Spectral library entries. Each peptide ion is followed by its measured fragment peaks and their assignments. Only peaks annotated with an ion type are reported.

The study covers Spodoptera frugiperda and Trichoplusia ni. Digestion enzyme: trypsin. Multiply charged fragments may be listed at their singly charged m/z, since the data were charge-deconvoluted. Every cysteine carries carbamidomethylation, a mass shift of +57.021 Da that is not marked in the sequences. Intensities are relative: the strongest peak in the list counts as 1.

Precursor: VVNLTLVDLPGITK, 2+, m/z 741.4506
1283.760 (0.057) (y12)
1169.716 (0.050) (y11)
1056.630 (0.266) (y10)
955.582 (0.223) (y9)
842.497 (0.270) (y8)
743.429 (0.222) (y7)
628.403 (0.307) (y6)
515.319 (1.000) (y5)
509.308 (0.050) (b5-18)
497.308 (0.096) (y5-18)
429.234 (0.062) (int TLVD)
426.274 (0.063) (b4)
398.277 (0.058) (a4)
381.250 (0.052) (int LPGI)
369.213 (0.126) (int PGIT)
329.182 (0.090) (int NLT)
328.185 (0.069) (int LVD)
327.202 (0.060) (int VNL)
313.187 (0.622) (b3)
311.171 (0.202) (int NLT-18)
268.165 (0.151) (int LPG)
248.161 (0.205) (y2)
230.150 (0.046) (y2-18)
228.134 (0.165) (int NL)
215.139 (0.096) (int LT)
214.119 (0.134) (int VN)
200.139 (0.258) (int NL-28)
199.144 (0.397) (b2)
187.144 (0.058) (int LT-28)
171.149 (0.530) (a2)
155.081 (0.082) (int PG)
Confidence: near certain, 99%